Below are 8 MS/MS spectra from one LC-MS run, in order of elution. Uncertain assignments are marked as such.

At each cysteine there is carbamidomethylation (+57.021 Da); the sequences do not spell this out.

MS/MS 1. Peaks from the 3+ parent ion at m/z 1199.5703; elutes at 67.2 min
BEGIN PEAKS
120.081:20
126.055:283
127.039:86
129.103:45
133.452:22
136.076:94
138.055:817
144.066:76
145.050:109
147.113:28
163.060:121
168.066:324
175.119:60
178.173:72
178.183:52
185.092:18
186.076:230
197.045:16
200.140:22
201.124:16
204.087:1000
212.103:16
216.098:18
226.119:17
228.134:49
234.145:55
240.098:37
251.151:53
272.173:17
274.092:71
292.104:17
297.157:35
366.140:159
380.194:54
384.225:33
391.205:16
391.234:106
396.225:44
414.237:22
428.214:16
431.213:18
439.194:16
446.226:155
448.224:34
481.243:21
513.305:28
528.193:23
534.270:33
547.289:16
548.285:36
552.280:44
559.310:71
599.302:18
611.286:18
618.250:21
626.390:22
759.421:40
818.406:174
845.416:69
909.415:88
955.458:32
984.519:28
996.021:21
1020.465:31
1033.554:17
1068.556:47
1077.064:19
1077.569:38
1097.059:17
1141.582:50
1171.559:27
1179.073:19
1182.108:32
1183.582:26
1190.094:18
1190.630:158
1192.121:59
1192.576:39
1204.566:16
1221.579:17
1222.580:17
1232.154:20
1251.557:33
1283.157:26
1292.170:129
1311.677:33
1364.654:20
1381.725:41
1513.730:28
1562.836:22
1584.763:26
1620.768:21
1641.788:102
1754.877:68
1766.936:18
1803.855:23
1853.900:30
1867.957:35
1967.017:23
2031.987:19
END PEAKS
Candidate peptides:
1) NLSVVILGASDKDLHPNTDPFK plus an N-glycan near 1216 Da; its composition is open (prob. 90%)
Fragment assignments:
F immonium 120.081
y1-H2O 129.103
HexNAc fragment 138.055
HexNAc fragment 144.066
y1 147.113
HexNAc-2H2O 168.066
HexNAc-H2O 186.076
a2 200.140
int(LS) 201.124
HexNAc 204.087
int(PN) 212.103
int(NT) 216.098
b2 228.134
int(LH) 251.151
b3-H2O 297.157
HexHexNAc 366.140
y3 391.234
b4-H2O 396.225
b4 414.237
b5 513.305
Hex2HexNAc 528.193
b6 626.390
y7 818.406
y8 955.458
y19 2+ 1033.554
y9 1068.556
y20 2+ 1077.064
y20 2+ 13C 1077.569
y10 1183.582
Y0 2+ 1190.630
Y1 2+ 1292.170
y11 1311.677
y13 1513.730
b15 1562.836
y14 1584.763
y15 1641.788
y16 1754.877
y17 1867.957
y18 1967.017

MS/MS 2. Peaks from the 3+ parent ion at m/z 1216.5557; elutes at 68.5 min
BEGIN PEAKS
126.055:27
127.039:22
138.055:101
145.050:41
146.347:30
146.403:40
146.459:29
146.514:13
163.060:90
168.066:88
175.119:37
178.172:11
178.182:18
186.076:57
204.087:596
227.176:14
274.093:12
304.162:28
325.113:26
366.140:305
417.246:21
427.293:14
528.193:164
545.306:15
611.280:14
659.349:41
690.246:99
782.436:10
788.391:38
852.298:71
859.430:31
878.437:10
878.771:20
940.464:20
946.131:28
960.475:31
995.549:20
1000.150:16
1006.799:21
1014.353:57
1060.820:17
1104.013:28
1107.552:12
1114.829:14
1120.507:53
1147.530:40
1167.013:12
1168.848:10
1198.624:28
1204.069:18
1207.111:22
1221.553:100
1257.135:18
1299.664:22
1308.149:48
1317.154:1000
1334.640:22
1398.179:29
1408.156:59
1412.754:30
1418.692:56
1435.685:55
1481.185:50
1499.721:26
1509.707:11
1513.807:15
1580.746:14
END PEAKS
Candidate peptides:
1) IIISPEEN(+1216.42)VTLTCTAENQLER as its M+1 isotope (prob. 90%)
Elemental formula: C148H248N30O73S
Calculated mass: 3645.6337 Da
Share of listed intensity explained: 73%
Backbone bonds with an ion: 15 of 20
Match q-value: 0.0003
Fragment assignments:
HexNAc fragment 138.055
HexNAc-2H2O 168.066
y1 175.119
HexNAc-H2O 186.076
HexNAc 204.087
b2 227.176
y2 304.162
HexHexNAc 366.140
y3 417.246
b4 427.293
Hex2HexNAc 528.193
y4 545.306
y10 2+ 611.280
y5 659.349
b7 782.436
y6 788.391
y7 859.430
Y1 3+ 878.437
Y1 3+ 13C 878.771
Y2 3+ 946.131
y8 960.475
b9 995.549
Y3 3+ 1000.150
y9 1120.507
y10 1221.553
Y1 2+ 1317.154
y11 1334.640
Y2 2+ 1418.692
y12 1435.685
Y3 2+ 1499.721
Y4 2+ 1580.746

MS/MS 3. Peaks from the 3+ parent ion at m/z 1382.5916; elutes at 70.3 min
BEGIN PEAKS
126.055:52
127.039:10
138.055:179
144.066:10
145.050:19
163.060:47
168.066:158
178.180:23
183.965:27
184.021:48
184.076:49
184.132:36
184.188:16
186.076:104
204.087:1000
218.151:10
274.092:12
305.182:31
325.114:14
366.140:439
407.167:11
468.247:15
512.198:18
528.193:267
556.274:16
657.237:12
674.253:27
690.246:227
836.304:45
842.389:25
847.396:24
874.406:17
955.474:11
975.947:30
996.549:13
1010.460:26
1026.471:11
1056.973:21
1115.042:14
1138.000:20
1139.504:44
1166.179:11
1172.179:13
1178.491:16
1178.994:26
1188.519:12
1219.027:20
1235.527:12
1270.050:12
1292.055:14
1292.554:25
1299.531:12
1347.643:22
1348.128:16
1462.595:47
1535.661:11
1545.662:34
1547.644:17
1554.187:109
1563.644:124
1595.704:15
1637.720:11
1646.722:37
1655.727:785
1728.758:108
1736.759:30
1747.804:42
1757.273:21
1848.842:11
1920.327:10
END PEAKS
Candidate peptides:
1) LQAQDSGFYECYTPSTDTQYLGN(+1038.38)YSAK (prob. 90%)
Elemental formula: C176H261N35O78S
Calculated mass: 4144.7253 Da
Share of listed intensity explained: 74%
Backbone bonds with an ion: 10 of 26
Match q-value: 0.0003
Protein's organism: Mus musculus
Fragment assignments:
HexNAc fragment 138.055
HexNAc fragment 144.066
HexNAc-2H2O 168.066
HexNAc-H2O 186.076
HexNAc 204.087
y2 218.151
y3 305.182
HexHexNAc 366.140
y4 468.247
HexHexNAcFuc 512.198
Hex2HexNAc 528.193
b5 556.274
b8 847.396
b9 1010.460
b10 1139.504
b11 1299.531
b12 1462.595
Y0 2+ 1554.187
b13 1563.644
Y1 2+ 1655.727
Y1+Fuc 2+ 1728.758
Y2 2+ 1757.273

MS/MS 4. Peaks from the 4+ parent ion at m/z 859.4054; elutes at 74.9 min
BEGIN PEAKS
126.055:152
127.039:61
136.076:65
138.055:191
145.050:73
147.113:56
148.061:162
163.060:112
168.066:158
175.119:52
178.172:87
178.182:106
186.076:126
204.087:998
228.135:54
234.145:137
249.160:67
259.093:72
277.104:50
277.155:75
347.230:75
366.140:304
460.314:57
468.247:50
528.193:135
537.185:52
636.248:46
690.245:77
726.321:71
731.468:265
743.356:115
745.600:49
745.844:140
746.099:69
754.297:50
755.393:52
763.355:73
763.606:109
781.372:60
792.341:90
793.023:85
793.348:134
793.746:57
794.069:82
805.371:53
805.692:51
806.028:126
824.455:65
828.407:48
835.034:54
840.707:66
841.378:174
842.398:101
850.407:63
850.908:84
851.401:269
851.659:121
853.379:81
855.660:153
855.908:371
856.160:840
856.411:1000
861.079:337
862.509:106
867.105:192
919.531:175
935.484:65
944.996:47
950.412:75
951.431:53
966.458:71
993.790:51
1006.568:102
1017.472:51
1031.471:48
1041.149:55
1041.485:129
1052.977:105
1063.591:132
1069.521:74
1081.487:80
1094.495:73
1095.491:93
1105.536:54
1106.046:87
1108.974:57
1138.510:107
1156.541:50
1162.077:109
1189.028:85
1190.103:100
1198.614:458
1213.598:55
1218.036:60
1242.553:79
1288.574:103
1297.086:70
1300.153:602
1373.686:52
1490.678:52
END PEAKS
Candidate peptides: unknown

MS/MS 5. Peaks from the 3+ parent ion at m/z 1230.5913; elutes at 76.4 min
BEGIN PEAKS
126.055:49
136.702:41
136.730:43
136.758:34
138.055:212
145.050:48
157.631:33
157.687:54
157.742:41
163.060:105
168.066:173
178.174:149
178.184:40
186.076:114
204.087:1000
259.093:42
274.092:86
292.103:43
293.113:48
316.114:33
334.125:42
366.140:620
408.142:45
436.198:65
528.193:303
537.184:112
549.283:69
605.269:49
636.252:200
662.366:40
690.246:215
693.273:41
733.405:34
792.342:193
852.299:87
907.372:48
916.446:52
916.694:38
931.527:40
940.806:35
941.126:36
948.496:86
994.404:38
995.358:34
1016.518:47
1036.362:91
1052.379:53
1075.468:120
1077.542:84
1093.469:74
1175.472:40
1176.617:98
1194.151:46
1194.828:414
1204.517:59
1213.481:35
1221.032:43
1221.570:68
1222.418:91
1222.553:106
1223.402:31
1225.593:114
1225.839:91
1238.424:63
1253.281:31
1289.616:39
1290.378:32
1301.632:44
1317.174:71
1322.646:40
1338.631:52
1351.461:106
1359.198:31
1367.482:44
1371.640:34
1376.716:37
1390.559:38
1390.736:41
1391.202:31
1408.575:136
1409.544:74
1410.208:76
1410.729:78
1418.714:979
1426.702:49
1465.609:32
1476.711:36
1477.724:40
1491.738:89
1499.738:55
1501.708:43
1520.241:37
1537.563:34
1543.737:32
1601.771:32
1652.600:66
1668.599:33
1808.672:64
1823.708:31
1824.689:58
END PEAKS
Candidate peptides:
1) GSQGQFPLTQNVTVVEGGTAILTCR, glycosylated (about 1054 Da of glycan, composition uncertain), taking the precursor as the M+2 isotope peak (prob. 90%)
Fragment assignments:
HexNAc fragment 138.055
HexNAc-2H2O 168.066
HexNAc-H2O 186.076
HexNAc 204.087
HexHexNAc 366.140
y3 436.198
Hex2HexNAc 528.193
y4 549.283
b6 605.269
y5 662.366
y6 733.405
y9 948.496
y10 1077.542
y11 1176.617
Y0 2+ 1317.174
y13 1376.716
Y1 2+ 1418.714
Y2 2+ 1520.241

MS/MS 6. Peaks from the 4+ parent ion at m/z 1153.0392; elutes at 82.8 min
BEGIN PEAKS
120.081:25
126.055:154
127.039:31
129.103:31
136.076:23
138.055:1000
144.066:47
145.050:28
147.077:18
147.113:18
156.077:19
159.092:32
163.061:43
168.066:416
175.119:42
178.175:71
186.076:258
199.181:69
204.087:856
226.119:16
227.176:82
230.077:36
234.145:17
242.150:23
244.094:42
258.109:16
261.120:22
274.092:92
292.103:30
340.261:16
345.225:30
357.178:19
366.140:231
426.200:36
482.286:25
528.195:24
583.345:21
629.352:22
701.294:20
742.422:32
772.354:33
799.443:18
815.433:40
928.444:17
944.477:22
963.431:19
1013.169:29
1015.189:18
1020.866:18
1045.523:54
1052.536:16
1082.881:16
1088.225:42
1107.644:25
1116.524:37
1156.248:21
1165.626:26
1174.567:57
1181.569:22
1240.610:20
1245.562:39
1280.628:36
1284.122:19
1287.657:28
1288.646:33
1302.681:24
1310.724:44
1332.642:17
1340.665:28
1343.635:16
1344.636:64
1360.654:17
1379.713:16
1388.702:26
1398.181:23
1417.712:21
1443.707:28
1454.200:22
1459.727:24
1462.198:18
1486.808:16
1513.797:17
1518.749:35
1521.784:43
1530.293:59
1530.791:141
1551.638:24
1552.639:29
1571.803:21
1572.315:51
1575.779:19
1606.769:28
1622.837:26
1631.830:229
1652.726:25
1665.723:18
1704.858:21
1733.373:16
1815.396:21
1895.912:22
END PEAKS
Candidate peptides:
1) ILLQDLSSSAHHLANATLETEWFHGLR with an N-glycan of about 1550 Da, composition not settled (prob. 90%)
Fragment assignments:
F immonium 120.081
HexNAc fragment 138.055
HexNAc fragment 144.066
W immonium 159.092
HexNAc-2H2O 168.066
y1 175.119
HexNAc-H2O 186.076
a2 199.181
HexNAc 204.087
b2 227.176
int(LQ) 242.150
int(QD) 244.094
b3 340.261
y3 345.225
int(LQD) 357.178
HexHexNAc 366.140
y4 482.286
Hex2HexNAc 528.195
b5 583.345
y5 629.352
y6 815.433
y7 944.477
y8 1045.523
Y1 3+ 1088.225
b11 1165.626
y9 1174.567
y10 1287.657
b12 1302.681
y24 2+ 1360.654
y11 1388.702
y12 1459.727
b14 1486.808
Y0 2+ 1530.293
Y0 2+ 13C 1530.791
Y1 2+ 1631.830
Y1+Fuc 2+ 1704.858
Y2 2+ 1733.373

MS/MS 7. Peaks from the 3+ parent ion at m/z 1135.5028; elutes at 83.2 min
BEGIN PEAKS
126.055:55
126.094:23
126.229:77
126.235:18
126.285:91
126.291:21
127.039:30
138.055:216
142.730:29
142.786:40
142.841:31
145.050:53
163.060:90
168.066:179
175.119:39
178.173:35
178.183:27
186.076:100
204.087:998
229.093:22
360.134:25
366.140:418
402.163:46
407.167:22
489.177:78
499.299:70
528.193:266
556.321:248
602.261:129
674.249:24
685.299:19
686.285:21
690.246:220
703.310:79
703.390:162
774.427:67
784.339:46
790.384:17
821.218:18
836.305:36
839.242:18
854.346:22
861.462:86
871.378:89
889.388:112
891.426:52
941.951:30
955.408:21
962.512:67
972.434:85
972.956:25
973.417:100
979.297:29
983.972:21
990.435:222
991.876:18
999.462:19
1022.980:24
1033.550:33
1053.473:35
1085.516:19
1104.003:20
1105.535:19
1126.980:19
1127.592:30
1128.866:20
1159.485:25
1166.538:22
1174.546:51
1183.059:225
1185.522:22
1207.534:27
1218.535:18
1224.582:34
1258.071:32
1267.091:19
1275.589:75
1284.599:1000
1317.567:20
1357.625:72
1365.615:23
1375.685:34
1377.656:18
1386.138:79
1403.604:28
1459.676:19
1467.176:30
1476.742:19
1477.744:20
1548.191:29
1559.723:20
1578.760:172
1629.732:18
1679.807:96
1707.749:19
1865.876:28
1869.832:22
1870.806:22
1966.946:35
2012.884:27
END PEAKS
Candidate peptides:
1) NNMEITWTPMN(+1038.38)ATSAFGPNLR as its M+1 isotope (prob. 90%)
Elemental formula: C142H223N31O61S2
Calculated mass: 3402.4742 Da
Share of listed intensity explained: 70%
Backbone bonds with an ion: 16 of 20
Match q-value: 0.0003
Fragment assignments:
HexNAc fragment 138.055
HexNAc-2H2O 168.066
y1 175.119
HexNAc-H2O 186.076
HexNAc 204.087
b2 229.093
b3 360.134
HexHexNAc 366.140
b4 489.177
y4 499.299
Hex2HexNAc 528.193
y5 556.321
b5 602.261
b6-H2O 685.299
b6-NH3 686.285
b6 703.310
y6 703.390
y7 774.427
y8 861.462
b7-H2O 871.378
b7 889.388
y9 962.512
b8-H2O 972.434
b8-NH3 973.417
b8 990.435
y10 1033.550
Y0 2+ 1183.059
b10 1218.535
Y1 2+ 1284.599
Y1+Fuc 2+ 1357.625
y13 1375.685
Y2 2+ 1386.138
b12 1403.604
Y3 2+ 1467.176
y14 1476.742
y14 13C 1477.744
Y4 2+ 1548.191

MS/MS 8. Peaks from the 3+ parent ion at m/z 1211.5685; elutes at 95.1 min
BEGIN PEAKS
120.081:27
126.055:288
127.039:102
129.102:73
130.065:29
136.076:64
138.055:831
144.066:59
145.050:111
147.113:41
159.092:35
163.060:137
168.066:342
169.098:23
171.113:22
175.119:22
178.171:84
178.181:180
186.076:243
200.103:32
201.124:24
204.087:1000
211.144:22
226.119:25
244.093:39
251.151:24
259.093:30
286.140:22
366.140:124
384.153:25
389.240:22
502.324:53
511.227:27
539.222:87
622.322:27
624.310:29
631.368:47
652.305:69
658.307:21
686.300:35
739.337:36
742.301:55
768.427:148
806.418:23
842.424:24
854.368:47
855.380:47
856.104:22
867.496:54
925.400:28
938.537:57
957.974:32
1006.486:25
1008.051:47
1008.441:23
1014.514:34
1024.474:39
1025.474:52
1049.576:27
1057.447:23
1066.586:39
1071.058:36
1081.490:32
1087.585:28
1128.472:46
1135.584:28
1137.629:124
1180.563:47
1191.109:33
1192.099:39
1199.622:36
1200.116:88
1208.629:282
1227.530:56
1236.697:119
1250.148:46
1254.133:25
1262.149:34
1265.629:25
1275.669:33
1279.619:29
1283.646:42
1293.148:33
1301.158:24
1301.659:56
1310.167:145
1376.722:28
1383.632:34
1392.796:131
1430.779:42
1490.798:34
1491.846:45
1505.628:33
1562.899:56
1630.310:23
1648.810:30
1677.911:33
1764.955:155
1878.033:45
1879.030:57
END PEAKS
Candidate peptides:
1) N(+1216.42)ESAHISDAVGVVAQAVHELLEK (prob. 90%)
Elemental formula: C150H246N32O71
Calculated mass: 3631.6623 Da
Share of listed intensity explained: 69%
Backbone bonds with an ion: 20 of 22
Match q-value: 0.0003
Fragment assignments:
y1-H2O 129.102
HexNAc fragment 138.055
HexNAc fragment 144.066
y1 147.113
HexNAc-2H2O 168.066
int(AV) 171.113
HexNAc-H2O 186.076
int(AQ) 200.103
int(IS) 201.124
HexNAc 204.087
b2 244.093
int(HI) 251.151
int(DAV) 286.140
HexHexNAc 366.140
b4-H2O 384.153
y3 389.240
y4 502.324
a5 511.227
b5 539.222
a6 624.310
y5 631.368
b6 652.305
b7 739.337
y6 768.427
b8 854.368
y7 867.496
b9 925.400
y8 938.537
b19 2+ 957.974
y19 2+ 1008.051
b20 2+ 1014.514
b10 1024.474
y9-NH3 1049.576
y9 1066.586
b21 2+ 1071.058
b11 1081.490
b22 2+ 1135.584
y10 1137.629
b12 1180.563
Y0 2+ 1208.629
y11 1236.697
b13 1279.619
Y1 2+ 1310.167
y13 1392.796
y14 1491.846
y15 1562.899
b17 1648.810
y16 1677.911
y17 1764.955
y18 1878.033
y18 13C 1879.030

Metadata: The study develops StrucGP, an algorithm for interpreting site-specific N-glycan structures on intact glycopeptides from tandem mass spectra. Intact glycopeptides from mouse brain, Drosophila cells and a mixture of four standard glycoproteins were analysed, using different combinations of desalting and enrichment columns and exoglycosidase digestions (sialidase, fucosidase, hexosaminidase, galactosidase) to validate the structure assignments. The sample: organism: Mus musculus; material: brain; treatment: hexosaminidase. The protein sample was treated with trypsin for digestion. MS instrument: Orbitrap Fusion Lumos | fragmentation: HCD.